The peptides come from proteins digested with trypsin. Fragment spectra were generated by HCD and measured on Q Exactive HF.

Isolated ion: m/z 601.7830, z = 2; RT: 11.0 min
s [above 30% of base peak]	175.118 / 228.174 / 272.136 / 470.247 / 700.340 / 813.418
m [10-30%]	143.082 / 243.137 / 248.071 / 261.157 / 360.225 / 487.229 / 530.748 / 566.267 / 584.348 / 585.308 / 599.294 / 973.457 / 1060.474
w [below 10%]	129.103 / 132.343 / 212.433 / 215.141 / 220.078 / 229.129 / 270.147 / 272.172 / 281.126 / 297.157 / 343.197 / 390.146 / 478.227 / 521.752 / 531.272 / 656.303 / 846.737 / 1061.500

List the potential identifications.
AASC[Carbamidomethyl]LTEGTHR - 0.99

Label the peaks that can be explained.
175.118 [y1]; 470.247 [y4]; 599.294 [y5]; 700.340 [y6]; 813.418 [y7]; 973.457 [y8]; 487.229 [y8²⁺]; 1060.474 [y9]; 530.748 [y9²⁺]; 566.267 [y10²⁺]; 143.082 [b2]; 390.146 [b4]; 478.227 [y8-H2O²⁺]; 215.141 [internal-LT]; 220.078 [internal-SC[Carbamidomethyl]-CO]; 248.071 [internal-SC[Carbamidomethyl]]

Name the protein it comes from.
NIF3-like protein 1 (NIF3L1, A0A9L0SA75), residues 175 to 185; number of other genes with the same peptide: 1.

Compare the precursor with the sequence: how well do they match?
Calculated m/z 601.7828 implies an error of +0.4 ppm.

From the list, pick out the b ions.
b2 and b4.

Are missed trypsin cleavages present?
The peptide contains none.